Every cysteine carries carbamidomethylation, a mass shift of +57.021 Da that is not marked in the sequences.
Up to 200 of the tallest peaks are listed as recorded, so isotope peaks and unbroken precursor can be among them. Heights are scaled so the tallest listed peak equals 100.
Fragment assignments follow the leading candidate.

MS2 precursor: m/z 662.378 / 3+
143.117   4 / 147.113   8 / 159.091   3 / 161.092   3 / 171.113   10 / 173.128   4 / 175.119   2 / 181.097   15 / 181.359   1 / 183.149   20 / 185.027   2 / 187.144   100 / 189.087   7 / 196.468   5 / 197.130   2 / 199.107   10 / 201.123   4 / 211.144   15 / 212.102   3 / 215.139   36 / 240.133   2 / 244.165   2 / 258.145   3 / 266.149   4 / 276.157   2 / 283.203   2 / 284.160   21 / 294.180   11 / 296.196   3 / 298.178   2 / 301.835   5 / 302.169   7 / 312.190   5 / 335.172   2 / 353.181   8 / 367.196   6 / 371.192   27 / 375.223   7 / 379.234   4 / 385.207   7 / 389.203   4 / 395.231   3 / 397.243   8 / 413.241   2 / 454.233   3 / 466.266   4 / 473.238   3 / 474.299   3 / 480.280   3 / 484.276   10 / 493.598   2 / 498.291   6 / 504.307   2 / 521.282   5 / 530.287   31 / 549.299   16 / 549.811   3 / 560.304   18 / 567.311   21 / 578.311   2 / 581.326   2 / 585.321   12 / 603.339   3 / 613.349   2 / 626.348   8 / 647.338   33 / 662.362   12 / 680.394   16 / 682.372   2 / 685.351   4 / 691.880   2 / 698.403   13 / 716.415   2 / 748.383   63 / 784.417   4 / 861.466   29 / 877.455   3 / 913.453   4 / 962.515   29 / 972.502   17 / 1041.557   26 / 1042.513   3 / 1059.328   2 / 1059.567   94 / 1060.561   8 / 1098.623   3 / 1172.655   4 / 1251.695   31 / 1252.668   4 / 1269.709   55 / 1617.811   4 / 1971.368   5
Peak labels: 147.113 = y1 +K; 276.157 = y2 +E; 375.223 = y3 +V; 560.304 = y5 +GQ; 647.338 = y6 +S; 748.383 = y7 +T; 861.466 = y8 +L; 962.515 = y9 +T; 1059.567 = y10 +P; 530.287 = y10²⁺; 1172.655 = y11 +L; 1269.709 = y12 +P; 215.139 = b2 +TI; 302.169 = b3 +S; 603.339 = b6 +TLS; 716.415 = b7 +I; 258.145 = y2-H2O; 1041.557 = y10-H2O; 521.282 = y10-H2O²⁺; 578.311 = y11-NH3²⁺; 1251.695 = y12-H2O; 1252.668 = y12-NH3; 626.348 = y12-H2O²⁺; 197.130 = b2-H2O; 284.160 = b3-H2O; 385.207 = b4-H2O; 498.291 = b5-H2O; 585.321 = b6-H2O; 698.403 = b7-H2O; 187.144 = a2; 161.092 = int. ST-CO; 171.113 = int. PT-CO; 173.128 = int. IS-CO; 181.097 = int. PT-H2O; 183.149 = int. IP-CO; 189.087 = int. ST; 199.107 = int. PT; 201.123 = int. IS; 211.144 = int. IP; 294.180 = int. LPT-H2O; 298.178 = int. SIP; 312.190 = int. LPT; 389.203 = int. STLS; 413.241 = int. PTLT; 1060.561 = y10 M+1
Ranking:
1. TISTLSIPLPTLTSGQVEK	secure, 99%
Monoisotopic mass: 1984.1092 Da | Share of listed intensity explained: 76% | Backbone bonds with an ion: 14 of 18 | Source protein: CobW/HypB/UreG nucleotide-binding domain-containing protein (SMACR_00878, A0A8S8ZRJ2) | Measured neutral mass: 1984.112 Da | Order not fixed by the main ion series: T1-I2, T4-S6, G15-Q16

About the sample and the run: Sample: Sordaria macrospora. Peptides were produced with trypsin as the protease.